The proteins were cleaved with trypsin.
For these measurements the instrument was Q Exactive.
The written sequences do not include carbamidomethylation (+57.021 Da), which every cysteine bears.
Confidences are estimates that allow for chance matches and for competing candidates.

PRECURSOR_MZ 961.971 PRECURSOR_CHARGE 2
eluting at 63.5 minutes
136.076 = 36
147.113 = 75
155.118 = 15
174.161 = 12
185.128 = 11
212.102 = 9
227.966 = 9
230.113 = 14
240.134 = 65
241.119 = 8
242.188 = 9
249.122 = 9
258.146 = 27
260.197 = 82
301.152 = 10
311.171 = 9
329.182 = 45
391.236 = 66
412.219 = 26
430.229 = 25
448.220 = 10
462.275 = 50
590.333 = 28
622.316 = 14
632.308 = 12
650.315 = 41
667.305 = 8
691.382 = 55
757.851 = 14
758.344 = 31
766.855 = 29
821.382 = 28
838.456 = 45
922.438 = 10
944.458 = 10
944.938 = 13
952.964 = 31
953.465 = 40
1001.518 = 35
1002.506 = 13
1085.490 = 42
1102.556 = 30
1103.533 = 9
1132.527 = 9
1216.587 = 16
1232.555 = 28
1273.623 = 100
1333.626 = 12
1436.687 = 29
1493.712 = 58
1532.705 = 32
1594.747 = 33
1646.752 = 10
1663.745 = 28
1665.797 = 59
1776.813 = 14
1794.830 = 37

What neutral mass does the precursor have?
Subtract 1.00728 from the m/z and multiply the result by 2: 1921.927 Da.

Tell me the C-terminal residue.
The residue is lysine (K).

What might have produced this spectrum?
KEATGYGNTYFTQAMLK (0.99)

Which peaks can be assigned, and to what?
1273.62 y11, 260.20 y2, 147.11 y1, 391.24 y3, 240.13 b2-H2O, 1665.80 y15, 1493.71 y13, 691.38 y6, 462.28 y4, 329.18 b3, 838.46 y7, 1085.49 b10, 650.32 b6, 953.47 precursor-NH3++, 1794.83 y16, 136.08 imm(Y), 1001.52 y8, 1594.75 y14, 1532.71 b14, 952.96 precursor-H2O++, 758.34 b14-NH3++, 1102.56 y9, 766.86 b14++, 1436.69 y12, 590.33 y5, 821.38 b8, 1232.56 b11, 1663.75 b15, 258.15 b2, 412.22 b4-H2O, 430.23 b4, 1776.81 b16, 230.11 int TQ, 757.85 b14-H2O++, 622.32 a6, 632.31 b6-H2O, 922.44 b9, 448.22 int FTQA, 301.15 int TQA, 311.17 b3-H2O, 249.12 int FT, 212.10 int TQ-H2O, 242.19 y2-H2O, 241.12 b2-NH3, 667.31 b12++

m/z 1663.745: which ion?
m/z 1663.745 is identified as b15, representing the first 15 residues (KEATGYGNTYFTQAM), charge 1+.